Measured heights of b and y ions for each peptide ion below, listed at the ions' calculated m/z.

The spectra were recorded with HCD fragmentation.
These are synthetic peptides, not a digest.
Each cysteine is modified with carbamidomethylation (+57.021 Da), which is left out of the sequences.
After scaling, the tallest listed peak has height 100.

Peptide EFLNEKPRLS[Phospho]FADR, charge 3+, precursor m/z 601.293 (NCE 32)
BEGIN PEAKS
[175.119, 73] "y1+"
[277.118, 100] "b2+"
[290.146, 6] "y2+"
[361.183, 6] "y3+"
[381.195, 8] "b6++"
[390.202, 9] "b3+"
[504.245, 8] "b4+"
[508.251, 45] "y4+"
[521.247, 85] "y8++"
[585.295, 44] "y9++"
[706.838, 74] "y11++"
[763.380, 65] "y12++"
[814.379, 5] "b13++"
END PEAKS

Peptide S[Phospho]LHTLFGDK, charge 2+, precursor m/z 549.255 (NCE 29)
BEGIN PEAKS
[147.113, 42] "y1+"
[262.140, 14] "y2+"
[281.090, 2] "b2+"
[319.161, 25] "y3+"
[409.214, 81] "y7++"
[418.149, 11] "b3+"
[465.756, 14] "y8++"
[466.230, 25] "y4+"
[519.196, 4] "b4+"
[579.314, 22] "y5+"
[632.280, 4] "b5+"
[680.361, 100] "y6+"
[817.420, 24] "y7+"
[951.397, 5] "b8+"
END PEAKS

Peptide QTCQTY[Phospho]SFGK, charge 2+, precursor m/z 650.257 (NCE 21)
BEGIN PEAKS
[147.113, 15] "y1+"
[204.134, 49] "y2+"
[230.114, 22] "b2+"
[351.203, 19] "y3+"
[390.144, 21] "b3+"
[438.235, 50] "y4+"
[455.689, 12] "y7++"
[518.203, 3] "b4+"
[535.704, 77] "y8++"
[586.228, 18] "y9++"
[619.250, 4] "b5+"
[681.264, 72] "y5+"
[782.312, 100] "y6+"
[862.280, 3] "b6+"
[910.371, 27] "y7+"
[1070.401, 42] "y8+"
[1153.402, 8] "b9+"
[1171.449, 10] "y9+"
END PEAKS

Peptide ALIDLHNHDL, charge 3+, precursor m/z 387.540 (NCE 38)
BEGIN PEAKS
[132.102, 100] "y1+"
[185.128, 45] "b2+"
[247.129, 19] "y2+"
[318.148, 39] "y5++"
[384.188, 74] "y3+"
[432.204, 11] "y7++"
[498.231, 37] "y4+"
[635.290, 34] "y5+"
[863.401, 22] "y7+"
END PEAKS

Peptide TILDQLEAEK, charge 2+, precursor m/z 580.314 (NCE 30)
BEGIN PEAKS
[147.113, 6] "y1+"
[215.139, 42] "b2+"
[276.155, 2] "y2+"
[328.223, 2] "b3+"
[347.193, 8] "y3+"
[473.248, 6] "y8++"
[476.235, 6] "y4+"
[529.790, 2] "y9++"
[571.309, 3] "b5+"
[589.319, 8] "y5+"
[717.378, 13] "y6+"
[832.405, 36] "y7+"
[945.489, 100] "y8+"
END PEAKS

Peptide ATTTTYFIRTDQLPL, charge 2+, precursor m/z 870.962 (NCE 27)
BEGIN PEAKS
[173.092, 2] "b2+"
[229.155, 100] "y2+"
[342.239, 6] "y3+"
[686.372, 2] "y6+"
[700.346, 3] "b12++"
[756.888, 2] "b13++"
[842.473, 10] "y7+"
[955.557, 6] "y8+"
[1055.552, 3] "b9+"
[1102.625, 12] "y9+"
[1156.600, 1] "b10+"
[1265.689, 11] "y10+"
[1271.627, 5] "b11+"
[1366.737, 6] "y11+"
[1399.685, 13] "b12+"
[1467.784, 2] "y12+"
[1512.769, 53] "b13+"
END PEAKS

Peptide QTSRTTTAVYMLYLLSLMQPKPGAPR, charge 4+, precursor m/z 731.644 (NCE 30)
BEGIN PEAKS
[175.119, 11] "y1+"
[272.172, 11] "y2+"
[361.719, 4] "y7++"
[424.217, 17] "b8++"
[473.751, 36] "b9++"
[491.269, 17] "y9++"
[497.283, 47] "y5+"
[547.811, 15] "y10++"
[555.283, 53] "b10++"
[574.294, 4] "b5+"
[591.327, 62] "y11++"
[620.803, 26] "b11++"
[647.869, 85] "y12++"
[677.345, 15] "b12++"
[704.411, 62] "y13++"
[722.431, 87] "y7+"
[776.390, 4] "b7+"
[785.942, 100] "y14++"
[842.484, 45] "y15++"
[847.427, 32] "b8+"
[850.489, 28] "y8+"
[908.005, 21] "y16++"
[946.495, 66] "b9+"
[981.530, 30] "y9+"
[989.536, 13] "y17++"
[1094.614, 9] "y10+"
[1109.559, 28] "b10+"
[1181.646, 15] "y11+"
[1240.599, 13] "b11+"
END PEAKS

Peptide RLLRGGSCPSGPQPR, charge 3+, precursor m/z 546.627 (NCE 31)
BEGIN PEAKS
[175.119, 18] "y1+"
[270.192, 22] "b2+"
[272.172, 18] "y2+"
[369.698, 30] "y7++"
[370.730, 10] "b7++"
[450.745, 28] "b8++"
[497.283, 12] "y4+"
[542.788, 15] "b10++"
[554.305, 30] "y5+"
[571.298, 43] "b11++"
[641.337, 18] "y6+"
[683.854, 100] "b13++"
[732.380, 8] "b14++"
[738.389, 82] "y7+"
[741.386, 48] "y14++"
[1099.495, 10] "y11+"
END PEAKS

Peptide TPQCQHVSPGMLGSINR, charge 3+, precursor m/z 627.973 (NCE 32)
BEGIN PEAKS
[175.119, 11] "y1+"
[199.108, 10] "b2+"
[289.162, 5] "y2+"
[327.166, 2] "b3+"
[376.661, 35] "b6++"
[402.246, 4] "y3+"
[426.195, 11] "b7++"
[469.711, 27] "b8++"
[472.753, 41] "y9++"
[487.197, 3] "b4+"
[489.278, 11] "y4+"
[516.269, 9] "y10++"
[518.237, 3] "b9++"
[546.299, 100] "y5+"
[546.748, 21] "b10++"
[612.268, 8] "b11++"
[615.255, 8] "b5+"
[634.332, 3] "y12++"
[659.383, 49] "y6+"
[668.810, 2] "b12++"
[752.314, 26] "b6+"
[778.377, 8] "y14++"
[790.424, 17] "y7+"
[842.406, 3] "y15++"
[847.445, 33] "y8+"
[851.383, 10] "b7+"
[890.933, 5] "y16++"
[938.415, 14] "b8+"
[944.498, 80] "y9+"
[1031.530, 48] "y10+"
[1092.489, 5] "b10+"
[1130.599, 7] "y11+"
[1223.530, 3] "b11+"
END PEAKS

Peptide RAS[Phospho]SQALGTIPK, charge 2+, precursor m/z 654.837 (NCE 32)
BEGIN PEAKS
[147.113, 12] "y1+"
[228.146, 5] "b2+"
[244.166, 100] "y2+"
[341.139, 2] "b6++"
[357.250, 4] "y3+"
[426.192, 14] "b8++"
[458.297, 1] "y4+"
[476.716, 3] "b9++"
[515.319, 2] "y5+"
[610.234, 4] "b5+"
[681.272, 11] "b6+"
[794.356, 8] "b7+"
[851.377, 5] "b8+"
[914.531, 3] "y9+"
[952.425, 5] "b9+"
[1065.509, 10] "b10+"
END PEAKS

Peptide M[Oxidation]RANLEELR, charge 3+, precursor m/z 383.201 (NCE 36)
BEGIN PEAKS
[175.119, 90] "y1+"
[245.116, 4] "b4++"
[288.203, 100] "y2+"
[304.144, 10] "b2+"
[375.181, 13] "b3+"
[417.246, 78] "y3+"
[489.224, 96] "b4+"
[546.288, 52] "y4+"
[602.308, 14] "b5+"
[659.372, 7] "y5+"
END PEAKS